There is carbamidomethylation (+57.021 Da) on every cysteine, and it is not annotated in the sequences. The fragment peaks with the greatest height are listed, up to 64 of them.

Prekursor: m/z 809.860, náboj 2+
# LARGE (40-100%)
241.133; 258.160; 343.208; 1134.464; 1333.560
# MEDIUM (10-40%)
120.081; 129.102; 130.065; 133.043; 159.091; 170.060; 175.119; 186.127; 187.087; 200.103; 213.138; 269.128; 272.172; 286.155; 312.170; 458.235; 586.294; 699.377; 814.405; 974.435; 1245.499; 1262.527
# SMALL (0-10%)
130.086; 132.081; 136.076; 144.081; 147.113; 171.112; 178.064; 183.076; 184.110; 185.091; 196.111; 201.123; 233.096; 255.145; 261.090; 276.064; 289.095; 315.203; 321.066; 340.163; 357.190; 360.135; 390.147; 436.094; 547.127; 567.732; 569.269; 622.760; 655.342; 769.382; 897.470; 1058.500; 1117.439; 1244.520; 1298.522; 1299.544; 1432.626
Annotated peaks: 175.119 (y1) | 272.172 (y2) | 343.208 (y3) | 458.235 (y4) | 586.294 (y5) | 699.377 (y6) | 814.405 (y7) | 974.435 (y8) | 1134.464 (y9) | 567.732 (y9^2) | 1262.527 (y10) | 1333.560 (y11) | 1432.626 (y12) | 286.155 (b2) | 357.190 (b3) | 255.145 (y2-NH3) | 569.269 (y5-NH3) | 1117.439 (y9-NH3) | 1244.520 (y10-H2O) | 1245.499 (y10-NH3) | 622.760 (y10-H2O^2) | 258.160 (a2) | 171.112 (internal VA) | 200.103 (internal AQ) | 276.064 (internal CD) | 289.095 (internal QC) | 321.066 (internal CC) | 360.135 (internal AQC) | 436.094 (internal CCD) | 133.043 (imm(C(cam))) | 159.091 (imm(W))
ID: WVAQCCDIQDAPR
Certainty: 99%
PTMs: only the fixed ones; Chemical formula: C67H103N21O22S2; Matched intensity: 69%; Backbone bonds with an ion: 12 of 12; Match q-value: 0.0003; Residues whose order the peaks leave open: none

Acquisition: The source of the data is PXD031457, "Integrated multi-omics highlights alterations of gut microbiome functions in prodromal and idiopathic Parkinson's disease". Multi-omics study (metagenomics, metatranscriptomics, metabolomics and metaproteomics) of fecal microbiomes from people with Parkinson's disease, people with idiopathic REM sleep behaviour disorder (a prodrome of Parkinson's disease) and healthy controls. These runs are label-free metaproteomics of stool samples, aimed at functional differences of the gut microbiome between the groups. Sample conditions: organism: human gut metagenome; material: feces. The protease used was trypsin. The mass spectrometer was Q Exactive HF.